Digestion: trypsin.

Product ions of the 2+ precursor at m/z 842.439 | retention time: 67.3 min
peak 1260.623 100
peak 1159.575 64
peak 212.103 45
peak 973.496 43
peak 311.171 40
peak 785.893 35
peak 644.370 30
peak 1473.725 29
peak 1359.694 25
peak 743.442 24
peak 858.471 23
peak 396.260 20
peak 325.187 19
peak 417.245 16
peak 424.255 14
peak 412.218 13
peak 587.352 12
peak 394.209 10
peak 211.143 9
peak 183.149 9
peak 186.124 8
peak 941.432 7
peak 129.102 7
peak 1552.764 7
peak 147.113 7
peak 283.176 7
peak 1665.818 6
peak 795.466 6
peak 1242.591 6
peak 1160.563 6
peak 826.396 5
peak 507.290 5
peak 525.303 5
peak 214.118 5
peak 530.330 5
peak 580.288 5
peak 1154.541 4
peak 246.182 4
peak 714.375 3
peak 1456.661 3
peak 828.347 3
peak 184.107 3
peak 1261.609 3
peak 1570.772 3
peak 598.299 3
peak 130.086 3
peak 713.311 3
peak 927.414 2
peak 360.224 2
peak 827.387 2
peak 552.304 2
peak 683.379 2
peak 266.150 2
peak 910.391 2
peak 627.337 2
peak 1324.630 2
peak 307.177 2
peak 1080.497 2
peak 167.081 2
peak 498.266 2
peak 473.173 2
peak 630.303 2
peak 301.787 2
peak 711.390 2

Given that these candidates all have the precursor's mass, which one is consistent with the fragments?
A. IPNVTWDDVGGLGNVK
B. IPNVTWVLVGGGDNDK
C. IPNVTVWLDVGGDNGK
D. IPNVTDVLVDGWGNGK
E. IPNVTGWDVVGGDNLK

The answer is IPNVTWDDVGGLGNVK, option A. Ion types: b and y; matched: 25 for A, 14 for B, 12 for C, 12 for D and 12 for E.

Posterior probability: 0.99
Ion assignments: 129.10 y1-H2O, 130.09 y1-NH3, 147.11 y1, 183.15 a2, 184.11 int. PN-CO, 186.12 int. NV-CO, 211.14 b2, 212.10 int. PN, 214.12 int. NV, 246.18 y2, 307.18 b3-H2O, 311.17 int. PNV, 325.19 b3, 360.22 y3, 396.26 a4, 412.22 int. PNVT, 417.25 y4, 424.26 b4, 507.29 b5-H2O, 525.30 b5, 530.33 y5, 580.29 y11^2, 587.35 y6, 598.30 int. PNVTW, 627.34 y7-NH3, 644.37 y7, 711.39 b6, 743.44 y8, 785.89 y15^2, 826.40 b7, 858.47 y9, 941.43 b8, 973.50 y10, 1080.50 b10-NH3, 1154.54 b11, 1159.58 y11, 1260.62 y12, 1359.69 y13, 1473.73 y14, 1552.76 y15-H2O, 1570.77 y15